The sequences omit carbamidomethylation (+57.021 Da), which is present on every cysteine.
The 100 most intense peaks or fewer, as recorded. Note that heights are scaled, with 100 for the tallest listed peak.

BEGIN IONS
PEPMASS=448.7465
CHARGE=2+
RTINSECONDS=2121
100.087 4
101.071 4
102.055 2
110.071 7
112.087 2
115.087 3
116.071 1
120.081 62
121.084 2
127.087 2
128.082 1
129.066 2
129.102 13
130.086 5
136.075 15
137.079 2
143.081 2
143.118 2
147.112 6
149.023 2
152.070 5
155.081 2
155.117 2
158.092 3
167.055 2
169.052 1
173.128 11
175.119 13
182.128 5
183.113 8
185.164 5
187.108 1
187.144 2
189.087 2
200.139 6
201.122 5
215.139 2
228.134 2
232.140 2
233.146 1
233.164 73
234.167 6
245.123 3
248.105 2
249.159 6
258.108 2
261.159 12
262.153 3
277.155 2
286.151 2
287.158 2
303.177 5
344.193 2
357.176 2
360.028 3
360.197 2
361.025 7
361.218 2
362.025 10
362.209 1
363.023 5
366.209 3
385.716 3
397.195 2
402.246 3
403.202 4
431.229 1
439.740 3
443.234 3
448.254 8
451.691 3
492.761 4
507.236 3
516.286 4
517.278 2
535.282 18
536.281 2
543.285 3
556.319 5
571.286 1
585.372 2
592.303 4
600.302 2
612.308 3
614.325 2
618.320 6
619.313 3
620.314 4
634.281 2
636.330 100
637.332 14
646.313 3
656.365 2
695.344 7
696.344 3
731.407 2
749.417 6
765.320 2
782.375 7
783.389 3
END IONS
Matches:
1. FITSSVSR: 99%
Modified residues: none
Theoretical neutral mass: 895.4763 Da
Precursor error: +2.4 ppm
Share of listed intensity explained: 57%
Backbone bonds with an ion: 6 of 7
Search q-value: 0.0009
Order not shown by the fragments: none
Interpreted peaks: 112.087 R-NH3 immonium, 120.081 F immonium, 121.084 F immonium 13C, 158.092 y1-NH3, 175.119 y1, 187.108 int SV, 187.144 int IT-CO, 189.087 int TS, 215.139 int IT, 233.164 a2, 234.167 a2 13C, 245.123 y2-NH3, 261.159 b2, 262.153 y2, 344.193 b3-H2O, 361.218 y3, 362.209 b3, 366.209 y7-H2O++, 431.229 b4-H2O, 439.740 precursor-H2O++, 517.278 y5-H2O, 535.282 y5, 536.281 y5 13C, 618.320 y6-H2O, 636.330 y6, 637.332 y6 13C, 731.407 y7-H2O, 749.417 y7

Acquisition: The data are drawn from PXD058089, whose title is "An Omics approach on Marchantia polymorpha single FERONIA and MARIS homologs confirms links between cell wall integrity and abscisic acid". Species sampled: Marchantia polymorpha. Proteins were digested with trypsin. Spectra from Q Exactive Plus, fragmentation method HCD.